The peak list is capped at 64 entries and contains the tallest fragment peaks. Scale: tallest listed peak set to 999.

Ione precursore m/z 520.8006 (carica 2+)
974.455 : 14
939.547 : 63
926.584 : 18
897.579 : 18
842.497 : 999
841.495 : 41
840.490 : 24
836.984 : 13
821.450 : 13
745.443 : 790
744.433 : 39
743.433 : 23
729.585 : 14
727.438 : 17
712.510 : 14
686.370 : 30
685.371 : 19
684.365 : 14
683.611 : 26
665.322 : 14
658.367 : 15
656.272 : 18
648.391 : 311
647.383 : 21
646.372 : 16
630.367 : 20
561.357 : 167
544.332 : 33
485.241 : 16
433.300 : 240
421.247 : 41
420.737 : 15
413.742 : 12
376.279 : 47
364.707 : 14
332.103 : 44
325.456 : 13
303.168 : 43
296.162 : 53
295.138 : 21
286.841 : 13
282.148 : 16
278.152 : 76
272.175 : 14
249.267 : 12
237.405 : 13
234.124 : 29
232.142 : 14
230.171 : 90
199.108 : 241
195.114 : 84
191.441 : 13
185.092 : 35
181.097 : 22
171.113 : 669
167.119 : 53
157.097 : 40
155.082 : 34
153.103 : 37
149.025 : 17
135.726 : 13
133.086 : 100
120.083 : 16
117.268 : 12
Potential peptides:
1) TPPPSQGK(tmt), 99%
Modified residues: a TMT 6/10/11-plex tag on K8
Formula: C43[13C]4H78N11[15N]O14
Mass error: +0.1 ppm
Cleavages seen: 7 of 7
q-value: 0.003
Measured neutral mass: 1039.587 Da
Fragment assignments: int(PS-CO) at 157.097 | int(PP-CO) at 167.119 | a2 at 171.113 | b2-H2O at 181.097 | int(PS) at 185.092 | int(PP) at 195.114 | b2 at 199.108 | whole tag at 230.171 | b3-H2O at 278.152 | int(PPS) at 282.148 | b3 at 296.162 | y5-NH3++ at 364.707 | y1 at 376.279 | y2 at 433.300 | y3-NH3 at 544.332 | y3 at 561.357 | y4 at 648.391 | b7 at 665.322 | y5-H2O at 727.438 | y5 at 745.443 | y6 at 842.497 | y7 at 939.547

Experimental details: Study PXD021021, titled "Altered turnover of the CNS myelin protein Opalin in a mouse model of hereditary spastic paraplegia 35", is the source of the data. The biological material was derived from Mus musculus. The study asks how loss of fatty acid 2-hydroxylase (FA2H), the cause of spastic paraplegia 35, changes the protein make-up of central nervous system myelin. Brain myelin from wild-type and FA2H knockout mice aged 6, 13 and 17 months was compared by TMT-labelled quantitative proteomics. Recorded for this sample: material: brain myelin; mixed conditions: wild type and FA2H knockout at 6, 13 and 17 months. Enzymatic digestion was performed using trypsin. The instrument used was LTQ Orbitrap Velos. The software merged each recognised isotope cluster into one peak at charge 1.